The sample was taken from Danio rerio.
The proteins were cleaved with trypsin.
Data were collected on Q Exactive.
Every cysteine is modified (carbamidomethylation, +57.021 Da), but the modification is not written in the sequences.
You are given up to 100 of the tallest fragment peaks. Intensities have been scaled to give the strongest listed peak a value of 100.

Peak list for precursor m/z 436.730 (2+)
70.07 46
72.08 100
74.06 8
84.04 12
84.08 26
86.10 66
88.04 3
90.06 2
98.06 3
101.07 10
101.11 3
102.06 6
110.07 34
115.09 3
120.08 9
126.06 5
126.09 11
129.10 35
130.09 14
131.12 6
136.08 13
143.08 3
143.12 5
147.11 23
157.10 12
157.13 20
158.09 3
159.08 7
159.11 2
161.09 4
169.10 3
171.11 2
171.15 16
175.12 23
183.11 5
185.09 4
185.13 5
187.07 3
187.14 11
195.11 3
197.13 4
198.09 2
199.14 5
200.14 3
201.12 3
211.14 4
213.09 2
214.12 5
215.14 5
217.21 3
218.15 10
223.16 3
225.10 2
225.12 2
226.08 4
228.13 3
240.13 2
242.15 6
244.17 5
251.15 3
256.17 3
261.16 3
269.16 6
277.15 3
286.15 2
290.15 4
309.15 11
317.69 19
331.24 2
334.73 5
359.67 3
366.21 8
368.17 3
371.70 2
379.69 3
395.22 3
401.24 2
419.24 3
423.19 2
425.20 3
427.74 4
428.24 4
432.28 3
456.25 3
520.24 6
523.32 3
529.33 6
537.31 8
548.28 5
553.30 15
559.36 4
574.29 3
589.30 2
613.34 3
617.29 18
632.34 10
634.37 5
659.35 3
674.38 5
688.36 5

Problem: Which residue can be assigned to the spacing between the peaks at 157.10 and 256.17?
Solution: A residue mass of 99.07, that of valine (V), matches the observed gap of 99.07.

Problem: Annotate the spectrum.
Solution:
* 147.11 = y1 +K
* 423.19 = y3 +M(ox)E
* 520.24 = y4 +P
* 617.29 = y5 +P
* 309.15 = y5^2
* 157.10 = b2 +VG
* 256.17 = b3 +V
* 130.09 = y1-NH3
* 456.25 = y4-CH4SO
* 553.30 = y5-CH4SO
* 277.15 = y5-CH4SO^2
* 129.10 = a2
* 70.07 = imm P
* 72.08 = imm V
* 84.04 = imm E-H2O
* 84.08 = imm K-NH3
* 101.11 = imm K
* 102.06 = imm E

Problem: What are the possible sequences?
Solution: {"VGVPPM(ox)EK": "high, 95%"}

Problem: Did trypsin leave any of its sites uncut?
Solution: Missed cleavages: none.

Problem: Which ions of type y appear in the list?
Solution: y1, y3, y4 and y5.

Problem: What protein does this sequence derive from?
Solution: Trifunctional enzyme subunit beta, mitochondrial (hadhb, Q7ZTH6), residues 406 to 413.